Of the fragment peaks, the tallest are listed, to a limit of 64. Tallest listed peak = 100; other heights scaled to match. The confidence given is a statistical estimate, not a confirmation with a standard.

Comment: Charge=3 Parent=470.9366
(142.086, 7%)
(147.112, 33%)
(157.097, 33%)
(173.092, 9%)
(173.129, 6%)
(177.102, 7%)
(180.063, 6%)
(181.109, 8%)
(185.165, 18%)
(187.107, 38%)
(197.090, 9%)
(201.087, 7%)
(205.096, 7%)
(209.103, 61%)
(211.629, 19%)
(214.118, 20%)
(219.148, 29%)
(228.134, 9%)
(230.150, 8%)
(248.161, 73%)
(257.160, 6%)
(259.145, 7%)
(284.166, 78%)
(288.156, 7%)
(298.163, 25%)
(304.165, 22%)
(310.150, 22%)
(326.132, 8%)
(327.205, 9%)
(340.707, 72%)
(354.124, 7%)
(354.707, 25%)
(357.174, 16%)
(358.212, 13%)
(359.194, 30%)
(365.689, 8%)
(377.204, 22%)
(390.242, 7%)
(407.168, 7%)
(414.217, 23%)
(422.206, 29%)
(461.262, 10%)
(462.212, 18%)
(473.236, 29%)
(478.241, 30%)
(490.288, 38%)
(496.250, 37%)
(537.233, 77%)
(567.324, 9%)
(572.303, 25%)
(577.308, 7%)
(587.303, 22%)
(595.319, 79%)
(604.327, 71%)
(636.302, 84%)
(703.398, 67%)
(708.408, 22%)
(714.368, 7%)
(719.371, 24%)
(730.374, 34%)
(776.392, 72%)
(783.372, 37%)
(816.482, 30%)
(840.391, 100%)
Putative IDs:
  HATK(+58.01)VIVNLETK (fair, 75%)
Interpreted peaks: 147.112 y1; 173.092 internal-AT; 181.109 a2; 209.103 b2; 214.118 internal-VN; 228.134 internal-NL; 230.150 y2-H2O; 248.161 y2; 288.156 internal-TK(+58.01); 298.163 b5 2+; 310.150 b3; 327.205 internal-IVN; 354.707 b6 2+; 357.174 internal-NLE; 359.194 y3-H2O; 377.204 y3; 461.262 b8 2+; 478.241 b4-H2O; 490.288 y4; 496.250 b4; 567.324 a5; 577.308 b5-H2O; 587.303 y5-NH3; 595.319 b5; 604.327 y5; 703.398 y6; 708.408 b6; 816.482 y7

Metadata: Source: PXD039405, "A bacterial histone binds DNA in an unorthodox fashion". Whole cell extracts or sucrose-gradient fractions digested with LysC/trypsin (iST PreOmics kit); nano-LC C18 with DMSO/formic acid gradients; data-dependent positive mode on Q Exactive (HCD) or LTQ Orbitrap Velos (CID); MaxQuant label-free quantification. Recorded for this sample: organism: Bdellovibrio bacteriovorus; material: cells; extract: whole cell extract; method: Q Exactive, HCD, 120 min gradient. The protease here was trypsin. For these spectra the fragmentation method was HCD.